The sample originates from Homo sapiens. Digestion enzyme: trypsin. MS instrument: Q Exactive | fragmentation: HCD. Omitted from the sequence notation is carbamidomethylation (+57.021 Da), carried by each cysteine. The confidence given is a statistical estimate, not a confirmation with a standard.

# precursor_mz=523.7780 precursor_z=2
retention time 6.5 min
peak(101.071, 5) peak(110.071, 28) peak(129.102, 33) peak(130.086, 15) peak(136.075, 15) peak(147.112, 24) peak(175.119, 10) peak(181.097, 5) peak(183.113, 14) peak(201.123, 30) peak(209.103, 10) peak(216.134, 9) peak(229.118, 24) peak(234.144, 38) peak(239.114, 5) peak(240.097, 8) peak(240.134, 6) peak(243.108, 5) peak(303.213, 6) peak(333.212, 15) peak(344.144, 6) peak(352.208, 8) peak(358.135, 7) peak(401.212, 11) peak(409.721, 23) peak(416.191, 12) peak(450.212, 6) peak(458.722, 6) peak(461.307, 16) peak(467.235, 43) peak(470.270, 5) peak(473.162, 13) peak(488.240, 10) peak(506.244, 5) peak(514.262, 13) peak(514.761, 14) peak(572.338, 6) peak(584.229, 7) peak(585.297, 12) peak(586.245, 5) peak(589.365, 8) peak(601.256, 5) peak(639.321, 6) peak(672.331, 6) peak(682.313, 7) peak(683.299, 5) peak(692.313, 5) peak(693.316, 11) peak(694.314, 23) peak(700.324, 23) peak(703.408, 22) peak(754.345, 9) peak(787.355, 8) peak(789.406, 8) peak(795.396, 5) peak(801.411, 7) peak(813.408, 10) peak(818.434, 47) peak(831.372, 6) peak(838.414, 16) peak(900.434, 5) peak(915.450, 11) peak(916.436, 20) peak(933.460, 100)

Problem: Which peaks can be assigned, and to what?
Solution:
* 933.460 = y8+
* 818.434 = y7+
* 467.235 = y8++
* 234.144 = y2+
* 129.102 = y1-H2O+
* 201.123 = a2+
* 229.118 = b2+
* 147.112 = y1+
* 409.721 = y7++
* 703.408 = y6+
* 916.436 = y8-NH3+
* 461.307 = y4+
* 130.086 = y1-NH3+
* 333.212 = y3+
* 473.162 = internal N[Deamidated]DNQ
* 401.212 = y7-NH3++
* 915.450 = y8-H2O+
* 813.408 = b7+
* 216.134 = y2-H2O+
* 352.208 = y6++
* 589.365 = y5+
* 801.411 = y7-NH3+
* 358.135 = internal DNQ
* 344.144 = b3+
* 458.722 = y8-NH3++
* 572.338 = y5-NH3+
* 900.434 = b8+
* 586.245 = b5+
* 243.108 = internal NQ
* 101.071 = imm Q
* 470.270 = internal NQKV
* 795.396 = b7-H2O+

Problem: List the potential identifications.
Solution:
1) IN[Deamidated]DNQKVSK - 99%

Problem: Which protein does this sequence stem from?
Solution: Troponin T, cardiac muscle (TNNT2, P45379), residues 278 to 286.

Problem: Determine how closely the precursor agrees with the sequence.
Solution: Since the calculated m/z is 523.7775, the error works out to +1.0 ppm.

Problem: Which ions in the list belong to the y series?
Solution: y1, y2, y3, y4, y5, y6, y7 and y8.

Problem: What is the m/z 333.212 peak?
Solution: The signal at m/z 333.212 corresponds to y3+, namely the last 3 residues (VSK), charge 1+.